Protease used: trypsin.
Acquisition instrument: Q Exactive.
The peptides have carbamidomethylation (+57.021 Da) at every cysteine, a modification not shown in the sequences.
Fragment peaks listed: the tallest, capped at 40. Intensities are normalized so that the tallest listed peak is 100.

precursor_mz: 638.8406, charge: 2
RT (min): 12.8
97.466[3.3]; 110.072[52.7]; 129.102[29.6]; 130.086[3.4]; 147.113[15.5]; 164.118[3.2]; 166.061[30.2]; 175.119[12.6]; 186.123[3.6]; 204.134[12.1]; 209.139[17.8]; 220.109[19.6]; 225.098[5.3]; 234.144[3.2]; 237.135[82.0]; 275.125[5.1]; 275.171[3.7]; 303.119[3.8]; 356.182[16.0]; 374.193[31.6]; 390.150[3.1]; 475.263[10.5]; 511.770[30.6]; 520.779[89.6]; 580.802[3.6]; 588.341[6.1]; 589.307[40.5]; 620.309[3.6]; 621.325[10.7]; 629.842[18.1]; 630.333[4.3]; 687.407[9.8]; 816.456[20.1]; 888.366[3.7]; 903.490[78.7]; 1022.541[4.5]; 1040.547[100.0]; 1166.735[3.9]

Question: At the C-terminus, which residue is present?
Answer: Arginine, written R.

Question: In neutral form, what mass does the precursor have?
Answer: By the relation M = (m/z − 1.00728) × 2, M is 1275.667 Da.

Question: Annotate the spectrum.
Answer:
175.119 → y1
475.263 → y4
588.341 → y5
687.407 → y6
816.456 → y7
903.490 → y8
1040.547 → y9
520.779 → y9^2
589.307 → y10^2
237.135 → b2
374.193 → b3
1022.541 → y9-H2O
511.770 → y9-H2O^2
356.182 → b3-H2O
209.139 → a2
629.842 → prec-H2O^2
630.333 → prec-NH3^2
225.098 → int(HS)
275.125 → int(HH)
110.072 → Imm-H

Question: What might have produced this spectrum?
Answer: VHHSEVIATQR
Match confidence: almost certain